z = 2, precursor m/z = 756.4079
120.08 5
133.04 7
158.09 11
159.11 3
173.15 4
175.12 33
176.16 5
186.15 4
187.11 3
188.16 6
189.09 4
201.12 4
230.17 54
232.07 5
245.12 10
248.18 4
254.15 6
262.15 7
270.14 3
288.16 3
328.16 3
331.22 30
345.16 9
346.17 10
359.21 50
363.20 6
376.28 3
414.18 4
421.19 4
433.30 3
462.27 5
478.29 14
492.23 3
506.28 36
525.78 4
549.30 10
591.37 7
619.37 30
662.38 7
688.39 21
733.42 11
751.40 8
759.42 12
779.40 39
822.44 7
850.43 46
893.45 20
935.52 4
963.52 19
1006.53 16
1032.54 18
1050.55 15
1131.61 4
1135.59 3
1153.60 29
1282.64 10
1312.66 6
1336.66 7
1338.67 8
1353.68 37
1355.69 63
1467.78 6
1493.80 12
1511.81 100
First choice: [TMT6plex]-EFLC[Carbamidomethyl]ALSVTSR
Probability correct: 50%
Other contenders: [TMT6plex]-EFIC[Carbamidomethyl]ALSVTSR, 50%
I/L variants: identical fragment masses.
Observed mass: 1510.801 Da
Marked peaks (top candidate):
- F immonium, 120.08
- C(cam) immonium, 133.04
- y1-NH3, 158.09
- int. SV-CO, 159.11
- y1, 175.12
- int. SV, 187.11
- int. TS, 189.09
- int. LS, 201.12
- cleaved tag, 230.17
- int. C[Carbamidomethyl]A, 232.07
- y2-NH3, 245.12
- y2, 262.15
- int. SVT-H2O, 270.14
- int. SVT, 288.16
- a1, 331.22
- int. LC[Carbamidomethyl]A, 345.16
- y3-NH3, 346.17
- b1, 359.21
- y3, 363.20
- int. FLC[Carbamidomethyl], 421.19
- y4, 462.27
- a2, 478.29
- int. FLC[Carbamidomethyl]A, 492.23
- b2, 506.28
- y5, 549.30
- a3, 591.37
- b3, 619.37
- y6, 662.38
- y7, 733.42
- a4, 751.40
- b4, 779.40
- a5, 822.44
- b5, 850.43
- y8, 893.45
- a6, 935.52
- b6, 963.52
- y9, 1006.53
- b7-H2O, 1032.54
- b7, 1050.55
- b8-H2O, 1131.61
- y10-H2O, 1135.59
- y10, 1153.60
- prec, 1511.81

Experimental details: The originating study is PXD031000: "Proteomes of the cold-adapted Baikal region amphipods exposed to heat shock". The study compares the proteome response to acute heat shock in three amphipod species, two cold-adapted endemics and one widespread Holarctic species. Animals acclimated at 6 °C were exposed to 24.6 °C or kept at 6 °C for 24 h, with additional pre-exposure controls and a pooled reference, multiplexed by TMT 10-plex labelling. Experimental condition: organism: Eulimnogammarus cyaneus; material: whole body; mixed conditions: heat shock (24.6 °C, 24 h), control 6 °C before and after exposition, pooled reference. Enzyme used for proteolysis: trypsin. Spectrometer: Q Exactive. Note that fragments of known charge are reported as if singly charged.